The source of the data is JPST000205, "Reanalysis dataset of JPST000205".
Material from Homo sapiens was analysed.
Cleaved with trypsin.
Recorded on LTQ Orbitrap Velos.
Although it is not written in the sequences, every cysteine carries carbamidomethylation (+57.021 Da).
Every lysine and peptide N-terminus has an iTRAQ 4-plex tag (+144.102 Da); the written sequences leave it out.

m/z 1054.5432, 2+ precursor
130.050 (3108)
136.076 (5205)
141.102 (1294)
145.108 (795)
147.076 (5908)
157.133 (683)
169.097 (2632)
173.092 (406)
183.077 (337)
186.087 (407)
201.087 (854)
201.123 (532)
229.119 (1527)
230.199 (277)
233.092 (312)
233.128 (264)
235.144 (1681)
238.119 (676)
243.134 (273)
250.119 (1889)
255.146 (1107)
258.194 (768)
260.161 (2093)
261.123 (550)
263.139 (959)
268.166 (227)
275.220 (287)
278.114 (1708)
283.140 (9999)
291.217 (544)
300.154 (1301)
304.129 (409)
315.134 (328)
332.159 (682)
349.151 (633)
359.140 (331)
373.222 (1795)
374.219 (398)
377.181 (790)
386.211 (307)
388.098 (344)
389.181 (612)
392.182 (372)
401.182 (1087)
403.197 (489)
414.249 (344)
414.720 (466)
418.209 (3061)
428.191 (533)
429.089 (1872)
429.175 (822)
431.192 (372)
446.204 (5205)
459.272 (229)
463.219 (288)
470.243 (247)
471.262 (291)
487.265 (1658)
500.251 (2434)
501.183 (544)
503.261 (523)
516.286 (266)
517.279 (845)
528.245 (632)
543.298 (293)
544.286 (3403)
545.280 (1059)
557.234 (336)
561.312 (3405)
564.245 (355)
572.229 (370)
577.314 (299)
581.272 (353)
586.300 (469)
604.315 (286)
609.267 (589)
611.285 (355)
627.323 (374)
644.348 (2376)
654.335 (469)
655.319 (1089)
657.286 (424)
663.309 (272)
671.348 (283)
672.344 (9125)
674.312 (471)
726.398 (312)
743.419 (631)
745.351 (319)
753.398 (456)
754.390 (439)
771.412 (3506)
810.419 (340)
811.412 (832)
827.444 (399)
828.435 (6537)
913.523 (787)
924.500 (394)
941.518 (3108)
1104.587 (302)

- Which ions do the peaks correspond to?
  * 147.076 = y1
* 260.161 = y2
* 258.194 = b1
* 373.222 = b2
* 487.265 = b3
* 544.286 = b4
* 672.344 = b5
* 771.412 = b6
* 828.435 = b7
* 941.518 = b8
* 1104.587 = b9
* 130.050 = y1-NH3
* 243.134 = y2-NH3
* 654.335 = b5-H2O
* 655.319 = b5-NH3
* 753.398 = b6-H2O
* 754.390 = b6-NH3
* 810.419 = b7-H2O
* 811.412 = b7-NH3
* 924.500 = b8-NH3
* 230.199 = a1
* 459.272 = a3
* 644.348 = a5
* 743.419 = a6
* 913.523 = a8
* 141.102 = PA-CO internal
* 169.097 = PA internal
* 173.092 = EA-CO internal
* 183.077 = EA-H2O internal
* 186.087 = GQ internal
* 201.087 = EA internal
* 201.123 = VE-CO internal
* 229.119 = VE internal
* 233.128 = YP-CO internal
* 235.144 = YV-CO internal
* 250.119 = NY-CO internal
* 261.123 = YP internal
* 263.139 = YV internal
* 278.114 = NY internal
* 283.140 = PAN internal
* 300.154 = VEA internal
* 332.159 = YPA internal
* 349.151 = ANY internal
* 377.181 = NYV internal
* 392.182 = YVE internal
* 446.204 = YPAN internal
* 463.219 = YVEA internal
* 674.312 = PANYVE internal
* 136.076 = Y immonium
* 145.108 = tag ion

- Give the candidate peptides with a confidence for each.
  LDNGQVGLYPANYVEAIQ
Estimated confidence: 0.99

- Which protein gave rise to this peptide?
  Protein kinase C and casein kinase substrate in neurons protein 2 (PACSIN2, Q9UNF0), residues 469 to 486.

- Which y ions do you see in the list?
  y1 and y2.

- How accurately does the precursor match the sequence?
  Computed m/z 1054.5427, giving +0.5 ppm error.